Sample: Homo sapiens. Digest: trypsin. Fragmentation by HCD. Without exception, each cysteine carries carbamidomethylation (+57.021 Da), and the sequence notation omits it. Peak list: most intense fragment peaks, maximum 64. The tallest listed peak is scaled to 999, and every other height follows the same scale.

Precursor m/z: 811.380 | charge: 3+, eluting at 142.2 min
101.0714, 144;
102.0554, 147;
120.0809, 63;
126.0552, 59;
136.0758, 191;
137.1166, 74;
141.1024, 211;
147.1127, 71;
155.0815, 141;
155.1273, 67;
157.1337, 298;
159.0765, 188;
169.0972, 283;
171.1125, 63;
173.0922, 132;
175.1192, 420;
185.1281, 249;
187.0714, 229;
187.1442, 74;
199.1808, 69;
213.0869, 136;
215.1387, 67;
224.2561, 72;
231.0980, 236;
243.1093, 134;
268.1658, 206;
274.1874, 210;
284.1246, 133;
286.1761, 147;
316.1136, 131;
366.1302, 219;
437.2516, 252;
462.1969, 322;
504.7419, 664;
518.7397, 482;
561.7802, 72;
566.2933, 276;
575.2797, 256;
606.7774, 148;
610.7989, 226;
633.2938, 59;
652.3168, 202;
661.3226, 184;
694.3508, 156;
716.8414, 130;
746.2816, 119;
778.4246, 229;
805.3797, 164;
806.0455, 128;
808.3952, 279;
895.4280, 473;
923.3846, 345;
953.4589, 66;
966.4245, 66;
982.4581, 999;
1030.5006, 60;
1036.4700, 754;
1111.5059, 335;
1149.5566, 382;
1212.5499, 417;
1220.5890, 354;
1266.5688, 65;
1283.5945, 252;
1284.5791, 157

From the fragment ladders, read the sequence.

The precursor at m/z 811.380, charge 3+, has a neutral mass of 2431.118 Da.

y series, read from the C-terminus, beginning at water plus a proton (19.018):
y1 175.1192: +156.1014 = R
y2 274.1874: +99.0682 = V
y3 437.2516: +163.0642 = Y
y4 566.2933: +129.0417 = E
y5 694.3508: +128.0575 = Q
y6 808.3952: +114.0444 = N
y7 895.4280: +87.0328 = S
y8 982.4581: +87.0301 = S
y9 1111.5059: +129.0478 = E
y10 1212.5499: +101.0440 = T
y11 1283.5945: +71.0446 = A
Final y -> MH+: 1148.53 = an open gap

b series | from N-terminus | start H+ (1.007):
b(n) 187.0714: +186.0641 = tentatively W, or A + D, or E + G, order unknown
b(n) 316.1136: +129.0422 = E
b(n) 923.3846: +607.2710 = an open gap
b(n) 1036.4700: +113.0854 = L/I
b(n) 1149.5566: +113.0866 = L/I
b(n) 1220.5890: +71.0324 = A

Combined: [186.0641 Da]E[607.2710 Da]LLATESSNQEYVR. These steps give only the mass of each gap. L stands for leucine or isoleucine, which have the same mass.

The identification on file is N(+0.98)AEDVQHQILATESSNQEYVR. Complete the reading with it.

The gap of 186.0641 is N(+0.98)A, calculated 186.064.
The gap of 607.2710 is DVQHQ, calculated 607.271.
Calculated mass 2431.125 Da; observed 2431.118 Da.

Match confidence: confident
Marked peaks: 101.0714: immonium Q, 102.0554: immonium E, 136.0758: immonium Y, 155.0815: int AT-H2O, 157.1337: int LA-CO, 159.0765: a2+, 173.0922: int AT, 175.1192: y1+, 185.1281: int LA, 187.0714: b2+, 213.0869: int TE-H2O, 231.0980: int TE, 243.1093: int NQ, 268.1658: int LAT-H2O, 274.1874: y2+, 286.1761: int LAT, 316.1136: b3+, 437.2516: y3+, 462.1969: b8++, 518.7397: b9++, 566.2933: y4+, 575.2797: b10++, 606.7774: y10++, 610.7989: b11++, 633.2938: y11-H2O++, 652.3168: b12-H2O++, 661.3226: b12++, 694.3508: y5+, 716.8414: b13-H2O++, 805.3797: p-H2O+++, 808.3952: y6+, 895.4280: y7+, 923.3846: b8+, 982.4581: y8+, 1036.4700: b9+, 1111.5059: y9+, 1149.5566: b10+, 1212.5499: y10+, 1220.5890: b11+, 1266.5688: y11-NH3+, 1283.5945: y11+